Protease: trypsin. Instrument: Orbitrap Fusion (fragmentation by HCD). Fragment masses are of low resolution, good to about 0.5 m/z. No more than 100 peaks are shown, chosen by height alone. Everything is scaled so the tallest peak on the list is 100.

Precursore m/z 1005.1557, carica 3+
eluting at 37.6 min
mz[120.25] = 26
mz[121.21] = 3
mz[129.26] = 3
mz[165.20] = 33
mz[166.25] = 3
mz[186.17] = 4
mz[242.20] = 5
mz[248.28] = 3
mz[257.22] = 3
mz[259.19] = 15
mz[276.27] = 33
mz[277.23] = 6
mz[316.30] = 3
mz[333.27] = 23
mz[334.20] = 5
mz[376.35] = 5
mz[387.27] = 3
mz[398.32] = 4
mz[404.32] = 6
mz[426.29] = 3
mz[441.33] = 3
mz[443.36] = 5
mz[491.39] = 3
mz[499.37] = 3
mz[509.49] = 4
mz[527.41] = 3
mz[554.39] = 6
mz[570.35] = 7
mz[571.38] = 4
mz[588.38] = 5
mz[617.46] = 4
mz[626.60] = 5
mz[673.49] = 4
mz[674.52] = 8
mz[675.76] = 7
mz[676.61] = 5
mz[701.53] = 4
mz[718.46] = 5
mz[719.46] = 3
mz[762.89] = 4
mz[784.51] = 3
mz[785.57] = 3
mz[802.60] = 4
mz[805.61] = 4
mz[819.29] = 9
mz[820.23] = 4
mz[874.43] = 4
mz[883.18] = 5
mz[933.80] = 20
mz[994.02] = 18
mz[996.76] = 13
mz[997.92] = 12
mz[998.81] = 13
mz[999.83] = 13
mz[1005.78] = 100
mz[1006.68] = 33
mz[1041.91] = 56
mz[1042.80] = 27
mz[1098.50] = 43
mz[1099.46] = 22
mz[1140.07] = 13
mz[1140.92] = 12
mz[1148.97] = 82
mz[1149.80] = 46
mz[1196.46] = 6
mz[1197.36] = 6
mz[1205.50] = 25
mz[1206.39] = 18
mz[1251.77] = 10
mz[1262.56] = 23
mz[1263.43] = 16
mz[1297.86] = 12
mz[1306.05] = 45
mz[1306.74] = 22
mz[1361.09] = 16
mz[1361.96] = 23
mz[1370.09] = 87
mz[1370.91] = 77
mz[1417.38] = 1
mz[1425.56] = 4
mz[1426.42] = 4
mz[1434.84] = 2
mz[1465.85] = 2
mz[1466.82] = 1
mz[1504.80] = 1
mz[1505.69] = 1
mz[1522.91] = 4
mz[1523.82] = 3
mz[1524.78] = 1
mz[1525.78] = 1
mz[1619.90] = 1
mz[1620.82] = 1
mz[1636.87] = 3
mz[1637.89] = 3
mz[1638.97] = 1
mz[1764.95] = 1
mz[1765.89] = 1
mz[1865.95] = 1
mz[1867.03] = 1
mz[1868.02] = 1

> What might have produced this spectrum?
#1 FQGASNLTLSETQNGDVSEETMGSRKVK, probability 99%

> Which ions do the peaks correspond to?
120.25 -> imm(F), 129.26 -> y1-18, 248.28 -> a2, 259.19 -> b2-17, 276.27 -> b2, 316.30 -> b3-17, 333.27 -> b3, 376.35 -> a4, 387.27 -> b4-17, 404.32 -> b4, 491.39 -> b5, 588.38 -> b6-17, 617.46 -> y5, 626.60 -> y11^2, 674.52 -> y6, 701.53 -> b7-17, 718.46 -> b7, 719.46 -> b7 iso1, 802.60 -> b8-17, 805.61 -> y7, 819.29 -> y15^2, 883.18 -> y16^2, 933.80 -> y17^2, 1041.91 -> y19^2, 1098.50 -> y20^2, 1148.97 -> y21^2, 1205.50 -> y22^2, 1251.77 -> y11, 1262.56 -> y23^2, 1306.05 -> y24^2, 1361.09 -> y26-18^2 or y26-17^2, 1370.09 -> y26^2, 1465.85 -> y13, 1466.82 -> y13 iso1, 1522.91 -> y14, 1523.82 -> y14 iso1, 1636.87 -> y15, 1637.89 -> y15 iso1, 1764.95 -> y16, 1765.89 -> y16 iso1, 1865.95 -> y17, 1867.03 -> y17 iso1